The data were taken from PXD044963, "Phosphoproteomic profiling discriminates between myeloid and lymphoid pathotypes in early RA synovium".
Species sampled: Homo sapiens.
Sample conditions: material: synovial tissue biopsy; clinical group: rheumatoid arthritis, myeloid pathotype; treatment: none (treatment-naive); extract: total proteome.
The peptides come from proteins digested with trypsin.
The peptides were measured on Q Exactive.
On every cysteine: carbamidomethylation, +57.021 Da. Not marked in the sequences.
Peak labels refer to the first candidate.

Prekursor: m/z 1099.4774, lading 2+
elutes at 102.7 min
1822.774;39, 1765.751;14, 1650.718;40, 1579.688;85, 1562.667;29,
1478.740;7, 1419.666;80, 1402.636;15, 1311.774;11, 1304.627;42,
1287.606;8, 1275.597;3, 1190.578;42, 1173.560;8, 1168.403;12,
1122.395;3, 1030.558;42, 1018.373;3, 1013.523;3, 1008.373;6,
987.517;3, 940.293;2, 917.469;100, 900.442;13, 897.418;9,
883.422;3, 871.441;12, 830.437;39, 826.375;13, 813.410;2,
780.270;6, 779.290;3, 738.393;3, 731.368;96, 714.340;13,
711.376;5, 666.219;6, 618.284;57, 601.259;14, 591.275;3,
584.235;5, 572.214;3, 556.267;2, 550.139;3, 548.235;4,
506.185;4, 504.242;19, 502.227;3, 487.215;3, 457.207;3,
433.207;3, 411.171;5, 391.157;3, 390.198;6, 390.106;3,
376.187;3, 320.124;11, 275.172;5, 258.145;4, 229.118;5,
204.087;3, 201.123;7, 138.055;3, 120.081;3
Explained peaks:
mz,ion
275.172,y2
390.198,y3
504.242,y4
618.284,y5
731.368,y6
830.437,y7
917.469,y8
1030.558,y9
1190.578,y10
1304.627,y11
1419.666,y12
1579.688,y13
1650.718,y14
1765.751,y15
1822.774,y16
229.118,b2
376.187,b3
433.207,b4
548.235,b5
1008.373,b9
1168.403,b10
258.145,y2-NH3
487.215,y4-NH3
714.340,y6-NH3
813.410,y7-NH3
900.442,y8-NH3
1013.523,y9-NH3
1173.560,y10-NH3
1287.606,y11-NH3
1402.636,y12-NH3
601.259,b6-H2O
1562.667,b14-H2O
201.123,a2
320.124,int(FGD)
390.106,int(CDN)
457.207,int(LNND)
550.139,int(CDNC)
120.081,imm. F
Proposed sequence: DIFGDACDNCLSVLNNDQK
Estimated confidence: 0.99
Elemental formula: C89H140N26O35S2
Matched intensity: 87%
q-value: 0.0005
Precursor neutral mass: 2196.940 Da
Residues whose order the peaks leave open: D1-I2, Q18-K19